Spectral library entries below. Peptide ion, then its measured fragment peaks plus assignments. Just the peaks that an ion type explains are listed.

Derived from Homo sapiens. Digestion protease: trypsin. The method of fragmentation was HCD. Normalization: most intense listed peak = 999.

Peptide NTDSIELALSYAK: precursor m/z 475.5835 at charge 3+
mz: 129.104, int: 229 (y1-H2O)
mz: 130.088, int: 54 (y1-NH3)
mz: 136.077, int: 300 (imm Y)
mz: 147.114, int: 263 (y1)
mz: 157.135, int: 298 (internal-LA-CO)
mz: 185.130, int: 167 (internal-LA)
mz: 188.105, int: 149 (a2)
mz: 199.072, int: 41 (b2-NH3)
mz: 201.125, int: 147 (y2-NH3)
mz: 215.142, int: 46 (internal-IE-CO)
mz: 216.099, int: 384 (b2)
mz: 218.151, int: 431 (y2)
mz: 223.109, int: 132 (internal-SY-CO)
mz: 243.137, int: 48 (internal-IE)
mz: 251.105, int: 158 (internal-SY)
mz: 254.152, int: 44 (internal-ALS-H2O)
mz: 272.162, int: 50 (internal-ALS)
mz: 313.116, int: 68 (b3-H2O)
mz: 322.142, int: 75 (internal-SYA)
mz: 331.127, int: 90 (b3)
mz: 364.192, int: 59 (y3-NH3)
mz: 381.217, int: 318 (y3)
mz: 400.147, int: 389 (b4-H2O)
mz: 418.159, int: 289 (b4)
mz: 435.226, int: 39 (internal-ALSY)
mz: 445.195, int: 47 (internal-DSIE)
mz: 468.249, int: 999 (y4)
mz: 503.250, int: 52 (a5)
mz: 513.233, int: 272 (b5-H2O)
mz: 531.244, int: 71 (b5)
mz: 581.332, int: 899 (y5)
mz: 642.281, int: 236 (b6-H2O)
mz: 652.369, int: 947 (y6)
mz: 660.289, int: 263 (b6)
mz: 755.363, int: 52 (b7-H2O)
mz: 765.458, int: 301 (y7)
Estimated confidence: very high

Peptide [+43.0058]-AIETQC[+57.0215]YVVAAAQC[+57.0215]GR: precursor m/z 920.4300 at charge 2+
mz: 133.042, int: 89 (imm C(cam))
mz: 136.075, int: 355 (imm Y)
mz: 175.119, int: 309 (y1)
mz: 215.139, int: 143 (internal-IE-CO)
mz: 228.135, int: 642 (b2)
mz: 243.134, int: 121 (internal-IE)
mz: 339.164, int: 119 (b3-H2O)
mz: 357.176, int: 312 (b3)
mz: 392.171, int: 108 (y3)
mz: 423.167, int: 117 (internal-C[+57.0215]YV)
mz: 440.213, int: 116 (b4-H2O)
mz: 458.224, int: 183 (b4)
mz: 520.234, int: 157 (y4)
mz: 591.268, int: 378 (y5)
mz: 662.301, int: 702 (y6)
mz: 733.339, int: 823 (y7)
mz: 746.314, int: 113 (b6)
mz: 832.404, int: 999 (y8)
mz: 931.484, int: 597 (y9)
mz: 1094.539, int: 439 (y10)
mz: 1254.574, int: 399 (y11)
mz: 1382.634, int: 180 (y12)
Estimated confidence: very high